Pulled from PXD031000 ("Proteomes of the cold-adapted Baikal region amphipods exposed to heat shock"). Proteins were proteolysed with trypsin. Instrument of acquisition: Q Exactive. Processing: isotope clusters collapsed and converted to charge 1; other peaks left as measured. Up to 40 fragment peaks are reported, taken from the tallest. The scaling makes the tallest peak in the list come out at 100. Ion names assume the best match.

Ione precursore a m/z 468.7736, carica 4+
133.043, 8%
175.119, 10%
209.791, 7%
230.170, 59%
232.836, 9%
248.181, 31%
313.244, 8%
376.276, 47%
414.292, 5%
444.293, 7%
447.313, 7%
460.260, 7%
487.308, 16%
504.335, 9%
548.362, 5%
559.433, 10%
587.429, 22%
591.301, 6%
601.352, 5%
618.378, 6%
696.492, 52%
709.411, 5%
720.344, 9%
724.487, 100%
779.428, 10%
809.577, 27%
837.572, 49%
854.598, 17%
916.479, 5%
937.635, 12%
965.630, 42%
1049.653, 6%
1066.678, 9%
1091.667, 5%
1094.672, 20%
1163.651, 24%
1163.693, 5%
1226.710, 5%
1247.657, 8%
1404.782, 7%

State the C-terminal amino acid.
The residue is lysine (K).

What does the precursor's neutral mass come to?
Neutral mass = 4 × (m/z − 1.00728) = 1871.065 Da.

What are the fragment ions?
  376.276 y1
  504.335 y2
  618.378 y3
  587.429 b1
  724.487 b2
  837.572 b3
  965.630 b4
  1094.672 b5
  487.308 y2-NH3
  601.352 y3-NH3
  559.433 a1
  696.492 a2
  809.577 a3
  937.635 a4
  1066.678 a5
  133.043 immonium C(cam)
  230.170 intact tag

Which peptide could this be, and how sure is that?
1) (tmt)-K(tmt)HLQEC(cam)NQK(tmt) (99%)

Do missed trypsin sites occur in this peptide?
1 missed: after K1.